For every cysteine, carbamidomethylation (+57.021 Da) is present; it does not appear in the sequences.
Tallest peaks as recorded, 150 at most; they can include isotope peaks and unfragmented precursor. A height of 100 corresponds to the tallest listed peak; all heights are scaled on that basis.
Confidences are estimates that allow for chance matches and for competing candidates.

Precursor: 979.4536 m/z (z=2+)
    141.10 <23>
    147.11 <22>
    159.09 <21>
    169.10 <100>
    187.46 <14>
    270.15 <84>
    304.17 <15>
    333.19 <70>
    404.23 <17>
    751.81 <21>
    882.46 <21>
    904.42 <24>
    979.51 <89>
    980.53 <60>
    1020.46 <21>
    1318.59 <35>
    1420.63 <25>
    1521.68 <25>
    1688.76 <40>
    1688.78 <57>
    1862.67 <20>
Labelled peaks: y1 at 147.11, y2 at 333.19, y3 at 404.23, y8 at 904.42, y12 at 1318.59, y16 at 1688.76, b2 at 169.10, b3 at 270.15, a2 at 141.10, immonium W at 159.09
Shortlist:
  PATPATTNNADNNNSAAWK: good, 90%
Modifications: none | Error: +0.0 ppm | Explained intensity: 54% | Precursor neutral mass: 1956.893 Da | Order taken from the database: P1-A2, P4-T7, N8-D11, N12-A16

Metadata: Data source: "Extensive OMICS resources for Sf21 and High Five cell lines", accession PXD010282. Species listed for the study: Spodoptera frugiperda and Trichoplusia ni. Sample details: strain: High Five; material: cells; extract: tryptic peptides, high pH reversed-phase prefractionated; method: MaxQuant Andromeda peak list, HCD FTMS. Digestion: trypsin. These are deconvoluted peaks, so an ion of higher charge, the precursor included, can appear at its 1+ m/z.